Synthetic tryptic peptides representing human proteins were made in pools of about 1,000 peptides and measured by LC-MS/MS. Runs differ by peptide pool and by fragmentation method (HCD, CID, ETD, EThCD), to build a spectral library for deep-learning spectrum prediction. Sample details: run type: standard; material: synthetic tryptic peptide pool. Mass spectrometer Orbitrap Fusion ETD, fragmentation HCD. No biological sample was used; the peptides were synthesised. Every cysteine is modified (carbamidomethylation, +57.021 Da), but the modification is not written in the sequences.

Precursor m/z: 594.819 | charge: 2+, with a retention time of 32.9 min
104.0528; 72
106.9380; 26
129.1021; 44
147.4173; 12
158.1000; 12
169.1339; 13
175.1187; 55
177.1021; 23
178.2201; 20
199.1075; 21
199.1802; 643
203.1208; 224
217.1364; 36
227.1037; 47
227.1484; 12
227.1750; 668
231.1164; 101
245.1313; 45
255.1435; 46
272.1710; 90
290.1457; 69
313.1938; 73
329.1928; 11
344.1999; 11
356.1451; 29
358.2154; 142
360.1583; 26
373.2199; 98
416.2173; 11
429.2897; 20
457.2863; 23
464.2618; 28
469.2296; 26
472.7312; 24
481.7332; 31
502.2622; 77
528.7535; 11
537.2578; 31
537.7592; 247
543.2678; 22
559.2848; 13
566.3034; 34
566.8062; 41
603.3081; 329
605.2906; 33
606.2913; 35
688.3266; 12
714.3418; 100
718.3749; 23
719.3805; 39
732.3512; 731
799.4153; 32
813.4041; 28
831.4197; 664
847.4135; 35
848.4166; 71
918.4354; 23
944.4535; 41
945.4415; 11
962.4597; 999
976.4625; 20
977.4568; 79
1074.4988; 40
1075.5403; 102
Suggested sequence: LLMVETETPR
ID confidence: 0.99
Formula: C51H89N13O17S | Bond coverage: 9 of 9 | Precursor neutral mass: 1187.623 Da
Labelled peaks:
- y8, 962.4597
- y6, 732.3512
- b2, 227.1750
- y7, 831.4197
- a2, 199.1802
- y5, 603.3081
- int. MV-28, 203.1208
- b3, 358.2154
- y9, 1075.5403
- int. MV, 231.1164
- y6-18, 714.3418
- y3, 373.2199
- y2, 272.1710
- y4, 502.2622
- Imm-M, 104.0528
- y1, 175.1187
- y2-17, 255.1435
- int. LM, 245.1313
- y8-18, 944.4535
- int. LM-28, 217.1364
- y8(2+), 481.7332
- y7-18, 813.4041
- int. MVE, 360.1583
- y8-18(2+), 472.7312
- b4, 457.2863
- int. TP, 199.1075
- a4, 429.2897
- int. LMV, 344.1999
- y8-17, 945.4415
- y7(2+), 416.2173
Further peaks fit a co-eluting peptide: IPEELSLDDR (2+, m/z 593.80): y2 290.1457, b4 469.2296, y5 605.2906, y6 718.3749, y7 847.4135, y8 976.4625